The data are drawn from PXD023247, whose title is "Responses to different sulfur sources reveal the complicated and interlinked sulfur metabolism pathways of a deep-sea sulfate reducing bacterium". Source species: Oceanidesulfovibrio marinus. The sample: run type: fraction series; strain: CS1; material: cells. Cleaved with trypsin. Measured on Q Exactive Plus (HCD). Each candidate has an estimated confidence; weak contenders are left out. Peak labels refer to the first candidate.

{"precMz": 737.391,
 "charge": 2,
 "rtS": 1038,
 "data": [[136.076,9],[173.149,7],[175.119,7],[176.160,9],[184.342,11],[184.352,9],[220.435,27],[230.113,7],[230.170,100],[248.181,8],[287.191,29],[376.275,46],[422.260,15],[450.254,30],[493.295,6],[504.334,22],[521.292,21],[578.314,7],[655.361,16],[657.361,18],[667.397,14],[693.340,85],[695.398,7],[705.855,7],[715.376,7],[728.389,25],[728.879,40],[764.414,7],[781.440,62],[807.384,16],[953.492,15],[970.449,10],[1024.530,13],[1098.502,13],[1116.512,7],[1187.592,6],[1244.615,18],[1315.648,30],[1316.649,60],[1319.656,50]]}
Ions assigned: [(376.275, "y1 +K[TMT6plex]"), (504.334, "y2 +Q"), (667.397, "y3 +Y"), (781.440, "y4 +N"), (953.492, "y6 +GD"), (1024.530, "y7 +A"), (1187.592, "y8 +Y"), (287.191, "b1 +[TMT6plex]-G"), (450.254, "b2 +Y"), (521.292, "b3 +A"), (578.314, "b4 +G"), (693.340, "b5 +D"), (807.384, "b6 +N"), (970.449, "b7 +Y"), (1098.502, "b8 +Q"), (764.414, "y4-NH3"), (422.260, "a2"), (493.295, "a3"), (728.389, "precursor-H2O++"), (728.879, "precursor-NH3++"), (136.076, "imm Y"), (230.170, "tag ion")]
Ranking:
1) [TMT6plex]-GYAGDNYQK[TMT6plex], secure
Mods: a TMT 6/10/11-plex tag on the N-terminus and a TMT 6/10/11-plex tag on K9
Molecular formula: C60[13C]8H102N14[15N]2O20
Monoisotopic mass: 1472.7665 Da
Matched intensity: 66%
Neutral mass: 1472.767 Da
Cleavage: one end was not made by the enzyme